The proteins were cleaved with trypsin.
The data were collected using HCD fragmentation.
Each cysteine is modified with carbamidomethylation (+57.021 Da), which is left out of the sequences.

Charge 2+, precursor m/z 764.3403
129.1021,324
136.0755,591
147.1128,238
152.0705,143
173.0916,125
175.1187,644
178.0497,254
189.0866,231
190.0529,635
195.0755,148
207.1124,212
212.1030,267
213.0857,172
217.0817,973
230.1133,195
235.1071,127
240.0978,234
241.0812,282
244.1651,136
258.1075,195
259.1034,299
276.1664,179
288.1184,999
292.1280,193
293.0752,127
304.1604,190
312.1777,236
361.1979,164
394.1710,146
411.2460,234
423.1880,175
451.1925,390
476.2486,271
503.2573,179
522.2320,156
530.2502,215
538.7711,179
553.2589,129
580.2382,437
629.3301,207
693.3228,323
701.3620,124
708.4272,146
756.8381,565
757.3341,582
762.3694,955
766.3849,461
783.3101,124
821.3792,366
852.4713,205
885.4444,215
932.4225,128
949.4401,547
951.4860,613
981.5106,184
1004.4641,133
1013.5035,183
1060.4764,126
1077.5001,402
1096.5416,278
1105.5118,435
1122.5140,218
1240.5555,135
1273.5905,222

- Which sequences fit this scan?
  {"SEAYQQQIEM[+15.9949]ER": "99%"}

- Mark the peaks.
  y1 = 175.1187 | y2 = 304.1604 | y3 = 451.1925 | y4 = 580.2382 | y5 = 693.3228 | y6 = 821.3792 | y7 = 949.4401 | y9 = 1240.5555 | b2 = 217.0817 | b3 = 288.1184 | y7-CH4SO = 885.4444 | y8-CH4SO = 1013.5035 | y8-H2O^2 = 530.2502 | a2 = 189.0866 | imm Y = 136.0755